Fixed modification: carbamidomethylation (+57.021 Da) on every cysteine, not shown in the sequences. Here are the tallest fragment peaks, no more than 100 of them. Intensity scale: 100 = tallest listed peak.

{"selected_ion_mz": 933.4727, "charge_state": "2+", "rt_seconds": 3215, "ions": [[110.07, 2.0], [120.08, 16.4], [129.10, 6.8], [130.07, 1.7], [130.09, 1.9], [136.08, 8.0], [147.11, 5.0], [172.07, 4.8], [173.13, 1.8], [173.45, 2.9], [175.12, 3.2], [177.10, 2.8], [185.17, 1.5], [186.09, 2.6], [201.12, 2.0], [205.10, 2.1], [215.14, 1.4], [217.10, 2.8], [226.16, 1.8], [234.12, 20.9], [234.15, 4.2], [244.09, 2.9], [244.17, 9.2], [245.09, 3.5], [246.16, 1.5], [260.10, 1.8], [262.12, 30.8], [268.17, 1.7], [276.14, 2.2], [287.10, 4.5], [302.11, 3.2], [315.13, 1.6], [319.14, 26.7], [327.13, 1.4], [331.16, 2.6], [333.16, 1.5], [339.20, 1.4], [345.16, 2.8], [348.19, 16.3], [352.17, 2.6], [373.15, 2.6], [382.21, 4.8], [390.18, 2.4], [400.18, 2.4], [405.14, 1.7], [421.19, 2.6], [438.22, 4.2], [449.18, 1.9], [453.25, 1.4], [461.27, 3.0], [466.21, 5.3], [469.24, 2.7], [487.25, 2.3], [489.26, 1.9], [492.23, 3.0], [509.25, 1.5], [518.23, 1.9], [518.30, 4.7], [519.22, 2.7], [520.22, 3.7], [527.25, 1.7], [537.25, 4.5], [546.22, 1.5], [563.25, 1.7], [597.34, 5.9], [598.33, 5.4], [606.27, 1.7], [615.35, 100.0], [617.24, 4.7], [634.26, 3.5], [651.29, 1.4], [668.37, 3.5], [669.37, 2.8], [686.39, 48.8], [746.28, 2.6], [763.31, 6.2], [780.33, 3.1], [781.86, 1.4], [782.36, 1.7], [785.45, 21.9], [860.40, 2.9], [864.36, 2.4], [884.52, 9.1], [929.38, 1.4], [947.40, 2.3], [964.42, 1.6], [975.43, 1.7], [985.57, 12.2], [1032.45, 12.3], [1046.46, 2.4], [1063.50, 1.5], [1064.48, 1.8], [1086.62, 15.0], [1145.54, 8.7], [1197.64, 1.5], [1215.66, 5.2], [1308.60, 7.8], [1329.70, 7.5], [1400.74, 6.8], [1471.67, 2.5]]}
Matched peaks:
147.11	y1
234.15	y2
348.19	y3
461.27	y4
518.30	y5
615.35	y6
686.39	y7
785.45	y8
884.52	y9
985.57	y10
1086.62	y11
1215.66	y12
1329.70	y13
1400.74	y14
262.12	b2
319.14	b3
466.21	b4
537.25	b5
651.29	b6
780.33	b7
129.10	y1-H2O
130.09	y1-NH3
331.16	y3-NH3
597.34	y6-H2O
598.33	y6-NH3
668.37	y7-H2O
1197.64	y12-H2O
245.09	b2-NH3
302.11	b3-NH3
449.18	b4-NH3
520.22	b5-NH3
634.26	b6-NH3
763.31	b7-NH3
864.36	b8-NH3
964.42	b9-H2O
1063.50	b10-H2O
234.12	a2
438.22	a4
509.25	a5
173.13	int. TV-CO
177.10	int. FG-CO
186.09	int. AN
201.12	int. TV
205.10	int. FG
244.09	int. NE
268.17	int. VAP
276.14	int. GFA
315.13	int. ANE
333.16	int. FAN
339.20	int. APGI
352.17	int. FGF
382.21	int. PGIN
390.18	int. GFAN
469.24	int. PGINS
120.08	immonium F
Rank 1: NFGFANETTVVAPGINSK, secure
Calculated mass: 1864.9319 Da
Explained intensity: 77%
Residues whose order the peaks leave open: N1-F2

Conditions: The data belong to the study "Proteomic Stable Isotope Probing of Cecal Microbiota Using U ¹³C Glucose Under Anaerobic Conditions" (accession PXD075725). Sample conditions: organism: mouse cecal microbiota; treatment: 100% U-13C glucose labelling; medium: deoxygenated M9 medium with 0.3 g/L sodium thioglycolate; setting: anaerobic incubation. Peptides were generated by digestion with trypsin. Note that the data were acquired on Orbitrap Fusion Lumos with HCD fragmentation.